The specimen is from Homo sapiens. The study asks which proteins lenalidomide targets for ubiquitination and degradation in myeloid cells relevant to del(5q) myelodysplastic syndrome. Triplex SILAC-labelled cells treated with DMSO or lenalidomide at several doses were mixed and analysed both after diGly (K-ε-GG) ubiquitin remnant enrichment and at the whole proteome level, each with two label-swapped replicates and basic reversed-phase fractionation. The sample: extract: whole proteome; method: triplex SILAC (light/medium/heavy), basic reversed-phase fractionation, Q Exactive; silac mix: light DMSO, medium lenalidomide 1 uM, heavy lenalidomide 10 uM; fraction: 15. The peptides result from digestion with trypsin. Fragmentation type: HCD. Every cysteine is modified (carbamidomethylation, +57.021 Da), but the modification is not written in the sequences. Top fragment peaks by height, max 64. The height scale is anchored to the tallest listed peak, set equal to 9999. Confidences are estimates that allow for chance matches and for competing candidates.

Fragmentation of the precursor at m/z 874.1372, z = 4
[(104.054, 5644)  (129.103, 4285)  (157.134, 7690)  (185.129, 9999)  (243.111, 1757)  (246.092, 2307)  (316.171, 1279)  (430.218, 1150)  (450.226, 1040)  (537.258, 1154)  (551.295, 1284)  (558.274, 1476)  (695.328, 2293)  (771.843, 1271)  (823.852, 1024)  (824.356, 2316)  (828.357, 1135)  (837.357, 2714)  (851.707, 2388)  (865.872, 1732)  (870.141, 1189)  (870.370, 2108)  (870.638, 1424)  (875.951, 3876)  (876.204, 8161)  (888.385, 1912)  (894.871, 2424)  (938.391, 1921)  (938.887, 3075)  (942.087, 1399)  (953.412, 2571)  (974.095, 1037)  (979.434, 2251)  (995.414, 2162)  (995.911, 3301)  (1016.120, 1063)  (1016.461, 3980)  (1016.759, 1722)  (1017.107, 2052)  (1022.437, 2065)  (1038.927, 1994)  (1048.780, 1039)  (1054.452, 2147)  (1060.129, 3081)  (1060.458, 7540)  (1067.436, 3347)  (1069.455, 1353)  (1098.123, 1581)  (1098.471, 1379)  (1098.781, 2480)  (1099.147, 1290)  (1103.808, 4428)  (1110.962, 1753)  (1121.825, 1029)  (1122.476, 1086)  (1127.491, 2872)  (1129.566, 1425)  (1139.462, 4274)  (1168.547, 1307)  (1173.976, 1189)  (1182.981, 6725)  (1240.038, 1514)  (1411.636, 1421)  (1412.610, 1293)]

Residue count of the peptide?
Residues: 33.

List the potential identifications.
  LAMNQNTDKISGSGSNSDMMENSKEEGTSSSEK (confidence 0.99)

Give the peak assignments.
[(450.226, "y4"), (537.258, "y5"), (695.328, "y7"), (824.356, "y8"), (953.412, "y9"), (1168.547, "y11"), (1411.636, "y13"), (771.843, "y14²⁺"), (837.357, "y15²⁺"), (894.871, "y16²⁺"), (938.391, "y17²⁺"), (995.414, "y18²⁺"), (1038.927, "y19²⁺"), (1067.436, "y20²⁺"), (1110.962, "y21²⁺"), (1139.462, "y22²⁺"), (1182.981, "y23²⁺"), (979.434, "y28³⁺"), (1060.129, "y30³⁺"), (1103.808, "y31³⁺"), (1127.491, "y32³⁺"), (185.129, "b2"), (316.171, "b3"), (430.218, "b4"), (558.274, "b5"), (888.385, "b8"), (1129.566, "b10"), (129.103, "y1-H2O"), (828.357, "y15-H2O²⁺"), (1173.976, "y23-H2O²⁺"), (870.370, "b8-H2O"), (157.134, "a2"), (243.111, "internal-NQ"), (246.092, "internal-MN"), (104.054, "Imm-M"), (938.887, "y17²⁺ M+1"), (995.911, "y18²⁺ M+1"), (1060.458, "y30³⁺ M+1")]

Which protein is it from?
Transcriptional regulator ATRX (ATRX, P46100), residues 38 to 70.

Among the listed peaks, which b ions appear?
b2, b3, b4, b5, b8 and b10.

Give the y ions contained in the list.
y4, y5, y7, y8, y9, y11, y13, y14, y15, y16, y17, y18, y19, y20, y21, y22, y23, y28, y30, y31 and y32.

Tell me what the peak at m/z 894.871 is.
That's y16²⁺ at m/z 894.871, in other words the last 16 residues (DMMENSKEEGTSSSEK), charge 2+.